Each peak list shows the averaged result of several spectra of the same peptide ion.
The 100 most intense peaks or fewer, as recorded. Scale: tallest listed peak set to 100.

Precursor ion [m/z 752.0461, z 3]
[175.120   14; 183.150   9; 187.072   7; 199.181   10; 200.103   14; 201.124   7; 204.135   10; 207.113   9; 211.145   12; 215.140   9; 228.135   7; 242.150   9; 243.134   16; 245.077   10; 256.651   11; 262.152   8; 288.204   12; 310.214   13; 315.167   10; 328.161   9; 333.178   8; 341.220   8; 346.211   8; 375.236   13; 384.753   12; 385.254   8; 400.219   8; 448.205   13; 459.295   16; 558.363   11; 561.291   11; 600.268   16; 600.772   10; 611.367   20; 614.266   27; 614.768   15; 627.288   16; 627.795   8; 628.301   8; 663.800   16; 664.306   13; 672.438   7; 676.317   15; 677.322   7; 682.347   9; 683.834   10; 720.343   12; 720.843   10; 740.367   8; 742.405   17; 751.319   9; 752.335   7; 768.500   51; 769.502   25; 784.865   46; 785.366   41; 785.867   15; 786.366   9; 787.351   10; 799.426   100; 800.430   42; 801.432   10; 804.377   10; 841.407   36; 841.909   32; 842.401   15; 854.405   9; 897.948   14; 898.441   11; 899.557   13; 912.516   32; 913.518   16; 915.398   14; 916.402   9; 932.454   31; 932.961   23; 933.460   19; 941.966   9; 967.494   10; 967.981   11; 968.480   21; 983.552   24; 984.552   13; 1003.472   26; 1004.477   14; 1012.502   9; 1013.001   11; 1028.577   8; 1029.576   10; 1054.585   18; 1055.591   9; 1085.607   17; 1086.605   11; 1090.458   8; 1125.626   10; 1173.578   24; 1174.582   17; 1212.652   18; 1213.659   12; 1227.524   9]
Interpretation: FSYASALN(deam)LLGLAQQDLDEGK, probability 0.99
Modified residues: deamidation on N8
Molecular formula: C100H156N24O35
Monoisotopic mass: 2253.1165 Da
Share of listed intensity explained: 18%
Backbone bonds with an ion: 11 of 20
Fragment matches: 204.135 y2, 207.113 a2, 242.150 int. GLA, 315.167 y3-18, 328.161 int. AQQ, 333.178 y3, 448.205 y4, 561.291 y5, 627.288 b6, 628.301 b6 iso1, 676.317 y6, 677.322 y6 iso1, 740.367 b7, 787.351 y7-17, 804.377 y7, 915.398 y8-17, 916.402 y8-17 iso1, 968.480 b9, 1003.472 y9, 1004.477 y9 iso1, 1173.578 y11, 1174.582 y11 iso1

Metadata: organism=Escherichia coli. The fragmentation method was HCD.